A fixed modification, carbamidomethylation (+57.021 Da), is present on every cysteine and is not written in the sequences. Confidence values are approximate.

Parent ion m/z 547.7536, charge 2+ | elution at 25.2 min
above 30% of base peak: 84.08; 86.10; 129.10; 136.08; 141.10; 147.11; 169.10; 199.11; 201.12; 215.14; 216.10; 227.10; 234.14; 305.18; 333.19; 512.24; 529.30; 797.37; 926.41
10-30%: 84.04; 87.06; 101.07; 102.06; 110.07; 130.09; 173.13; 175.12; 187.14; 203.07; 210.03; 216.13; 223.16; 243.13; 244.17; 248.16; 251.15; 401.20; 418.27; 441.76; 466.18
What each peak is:
- y1, 147.11
- y2, 248.16
- y7, 797.37
- y8, 926.41
- y9++, 512.24
- b2, 169.10
- y1-H2O, 129.10
- y1-NH3, 130.09
- a2, 141.10
- imm. E-H2O, 84.04
- imm. K-NH3, 84.08
- imm. E, 102.06
- imm. Y, 136.08
Call: APEYEDAATK
Certainty: 0.99
Lower-ranked matches: n/a
Modifications: none
Formula: C47H71N11O19
Explained intensity: 39%
Backbone bonds with an ion: 5 of 9
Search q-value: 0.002
From protein: Protein disulfide-isomerase (PLOB_00018854, A0ABN8NJQ1)
Species: Porites lobata
Order not fixed by the main ion series: Y4-A8

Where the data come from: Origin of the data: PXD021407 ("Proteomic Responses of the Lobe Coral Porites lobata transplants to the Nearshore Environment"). The sample analysed here came from Porites lobata. Recorded for this sample: material: coral fragment; extract: host S9 post-mitochondrial protein fraction, tryptic digest. Protein digestion was performed with trypsin. Peptides were fragmented with HCD and the spectra were recorded on Q Exactive.